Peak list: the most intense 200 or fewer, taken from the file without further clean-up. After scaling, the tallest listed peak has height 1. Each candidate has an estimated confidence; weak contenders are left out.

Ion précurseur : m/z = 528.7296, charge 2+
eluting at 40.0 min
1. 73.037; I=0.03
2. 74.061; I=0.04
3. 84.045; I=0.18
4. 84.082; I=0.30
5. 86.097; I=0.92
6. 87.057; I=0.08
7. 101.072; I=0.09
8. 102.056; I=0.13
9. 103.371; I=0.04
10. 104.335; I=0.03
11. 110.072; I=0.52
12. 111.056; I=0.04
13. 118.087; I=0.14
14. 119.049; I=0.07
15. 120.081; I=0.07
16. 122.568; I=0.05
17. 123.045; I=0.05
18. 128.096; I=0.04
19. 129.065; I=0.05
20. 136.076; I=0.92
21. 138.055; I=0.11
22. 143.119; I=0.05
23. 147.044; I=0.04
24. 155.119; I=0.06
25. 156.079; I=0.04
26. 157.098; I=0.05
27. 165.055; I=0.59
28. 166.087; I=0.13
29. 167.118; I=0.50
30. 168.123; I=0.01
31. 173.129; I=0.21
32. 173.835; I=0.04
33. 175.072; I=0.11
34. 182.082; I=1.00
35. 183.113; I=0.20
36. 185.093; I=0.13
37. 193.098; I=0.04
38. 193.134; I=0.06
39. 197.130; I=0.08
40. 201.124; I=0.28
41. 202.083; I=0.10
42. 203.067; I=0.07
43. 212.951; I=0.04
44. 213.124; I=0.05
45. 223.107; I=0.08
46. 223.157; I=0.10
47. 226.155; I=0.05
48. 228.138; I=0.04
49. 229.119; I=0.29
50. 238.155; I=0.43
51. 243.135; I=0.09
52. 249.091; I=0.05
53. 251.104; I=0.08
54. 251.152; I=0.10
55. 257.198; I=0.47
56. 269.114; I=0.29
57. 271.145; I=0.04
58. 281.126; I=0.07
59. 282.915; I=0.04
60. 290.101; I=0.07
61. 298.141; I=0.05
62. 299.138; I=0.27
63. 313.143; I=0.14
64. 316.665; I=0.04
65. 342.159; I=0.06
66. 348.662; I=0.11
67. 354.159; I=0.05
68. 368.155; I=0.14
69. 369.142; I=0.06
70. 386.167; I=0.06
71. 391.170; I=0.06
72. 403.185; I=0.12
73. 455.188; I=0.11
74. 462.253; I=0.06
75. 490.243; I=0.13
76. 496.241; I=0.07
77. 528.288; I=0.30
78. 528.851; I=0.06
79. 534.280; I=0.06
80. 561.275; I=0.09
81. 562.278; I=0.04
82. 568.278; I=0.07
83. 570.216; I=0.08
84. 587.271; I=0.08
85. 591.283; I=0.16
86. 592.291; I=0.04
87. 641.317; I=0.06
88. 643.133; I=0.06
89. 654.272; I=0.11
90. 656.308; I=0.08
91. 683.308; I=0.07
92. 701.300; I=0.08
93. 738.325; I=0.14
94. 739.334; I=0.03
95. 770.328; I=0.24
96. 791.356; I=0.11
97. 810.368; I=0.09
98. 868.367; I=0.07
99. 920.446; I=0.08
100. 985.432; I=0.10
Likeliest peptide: LSDSPSNSSY (high)
Modified residues: none; Formula: C43H65N11O20; Monoisotopic mass: 1055.4407 Da; Explained intensity: 37%; Protein: Gamma-tubulin complex component 5 (TUBGCP5, Q96RT8); Location: 117-126; Residues whose order the peaks leave open: L1-S2, D3-S4, P5-S6
Fragment ions: 86.097 -> immonium L/I, 87.057 -> immonium N, 136.076 -> immonium Y, 173.129 -> a2+, 182.082 -> y1+, 183.113 -> b2-H2O+, 201.124 -> b2+, 251.104 -> y2-H2O+, 269.114 -> y2+, 281.126 -> PSN-H2O internal, 290.101 -> SDS internal, 298.141 -> b3-H2O+, 299.138 -> PSN internal, 386.167 -> SPSN internal, 403.185 -> b4+, 587.271 -> b6+, 654.272 -> y6+, 683.308 -> b7-H2O+, 701.300 -> b7+, 770.328 -> b8-H2O+

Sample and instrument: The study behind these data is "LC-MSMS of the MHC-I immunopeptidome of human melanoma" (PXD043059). In terms of species, the sample is from Homo sapiens. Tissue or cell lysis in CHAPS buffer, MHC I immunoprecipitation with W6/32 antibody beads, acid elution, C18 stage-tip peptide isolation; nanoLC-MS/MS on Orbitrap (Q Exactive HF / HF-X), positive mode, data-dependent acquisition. Sample details: extract: MHC class I immunoprecipitated peptides. Protease: none.